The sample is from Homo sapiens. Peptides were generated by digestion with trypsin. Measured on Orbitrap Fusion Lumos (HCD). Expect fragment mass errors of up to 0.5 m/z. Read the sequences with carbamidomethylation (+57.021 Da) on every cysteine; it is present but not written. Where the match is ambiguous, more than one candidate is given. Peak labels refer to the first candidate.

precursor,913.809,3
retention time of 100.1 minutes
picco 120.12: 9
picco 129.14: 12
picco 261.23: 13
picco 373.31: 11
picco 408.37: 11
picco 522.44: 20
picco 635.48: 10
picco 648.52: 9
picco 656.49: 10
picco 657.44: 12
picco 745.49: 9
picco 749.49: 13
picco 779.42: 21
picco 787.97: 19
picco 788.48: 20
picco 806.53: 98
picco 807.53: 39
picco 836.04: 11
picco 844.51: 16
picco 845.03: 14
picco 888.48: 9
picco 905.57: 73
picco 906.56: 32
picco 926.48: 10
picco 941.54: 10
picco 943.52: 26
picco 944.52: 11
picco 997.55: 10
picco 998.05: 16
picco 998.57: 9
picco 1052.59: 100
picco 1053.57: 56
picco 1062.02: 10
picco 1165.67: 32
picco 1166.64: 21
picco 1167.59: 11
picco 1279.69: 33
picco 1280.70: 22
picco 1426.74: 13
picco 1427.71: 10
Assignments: {"y2 +NK": 261.23, "y3 +F": 408.37, "y4 +N": 522.44, "y5 +L": 635.48, "y6 +N": 749.49, "y7 +G": 806.53, "y8 +V": 905.57, "y9 +F": 1052.59, "y10 +L": 1165.67, "y11 +N": 1279.69, "y12 +F": 1426.74, "b5": 656.49, "b8 +GTE": 943.52, "b12 2+": 657.44, "b14 2+ +FN": 787.97, "b15 2+ +L": 844.51, "y1-H2O": 129.14, "y8-NH3": 888.48, "b8-NH3": 926.48, "b12-H2O 2+": 648.52, "F immonium": 120.12, "y7 isotope": 807.53, "y8 isotope": 906.56, "b8 isotope": 944.52, "y9 isotope": 1053.57, "y11 isotope": 1280.70, "y12 isotope": 1427.71}
First choice: [Carbamyl]-KQKVEGTEPTTAFNLFVGNLNFNK (confidence 0.40); alternatively KQK[Carbamyl]VEGTEPTTAFNLFVGNLNFNK (confidence 0.40); alternatively K[Carbamyl]QKVEGTEPTTAFNLFVGNLNFNK (confidence 0.05); alternatively something unlisted (confidence 0.15)
Protein match: Nucleolin (NCL, P19338)
Taxon: Homo sapiens